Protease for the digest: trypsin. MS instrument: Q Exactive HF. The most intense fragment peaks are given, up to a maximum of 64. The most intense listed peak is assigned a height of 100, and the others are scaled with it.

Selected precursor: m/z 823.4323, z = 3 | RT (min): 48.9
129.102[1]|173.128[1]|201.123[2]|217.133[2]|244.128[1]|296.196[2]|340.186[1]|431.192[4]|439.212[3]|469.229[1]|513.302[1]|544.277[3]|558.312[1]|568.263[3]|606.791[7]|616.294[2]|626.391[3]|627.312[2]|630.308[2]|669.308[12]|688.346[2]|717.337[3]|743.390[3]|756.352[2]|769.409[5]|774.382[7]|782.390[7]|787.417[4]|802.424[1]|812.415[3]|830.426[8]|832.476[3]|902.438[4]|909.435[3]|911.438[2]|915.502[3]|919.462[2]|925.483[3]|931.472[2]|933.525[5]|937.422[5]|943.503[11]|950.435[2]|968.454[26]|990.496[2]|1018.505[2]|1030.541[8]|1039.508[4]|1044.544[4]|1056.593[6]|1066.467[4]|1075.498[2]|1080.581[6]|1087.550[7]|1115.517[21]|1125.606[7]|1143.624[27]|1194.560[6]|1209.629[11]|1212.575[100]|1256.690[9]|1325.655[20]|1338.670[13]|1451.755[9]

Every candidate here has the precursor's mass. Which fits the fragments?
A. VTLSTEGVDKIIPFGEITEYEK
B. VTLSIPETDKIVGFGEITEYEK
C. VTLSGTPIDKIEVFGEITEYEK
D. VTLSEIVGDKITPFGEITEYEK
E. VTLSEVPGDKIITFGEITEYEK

Answer: A (VTLSTEGVDKIIPFGEITEYEK).

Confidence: high
Annotated peaks: 129.10 y1-H2O, 173.13 a2, 201.12 b2, 244.13 int(DK), 296.20 b3-H2O, 431.19 int(PFGE), 439.21 y3, 544.28 int(PFGEI), 568.26 y4, 606.79 y10²⁺, 669.31 y5, 688.35 b7, 769.41 b8-H2O, 782.39 y6, 787.42 b8, 902.44 b9, 911.44 y7, 950.44 y8-H2O, 968.45 y8, 1030.54 b10, 1115.52 y9, 1125.61 b11-H2O, 1143.62 b11, 1194.56 y10-H2O, 1212.58 y10, 1256.69 b12, 1325.66 y11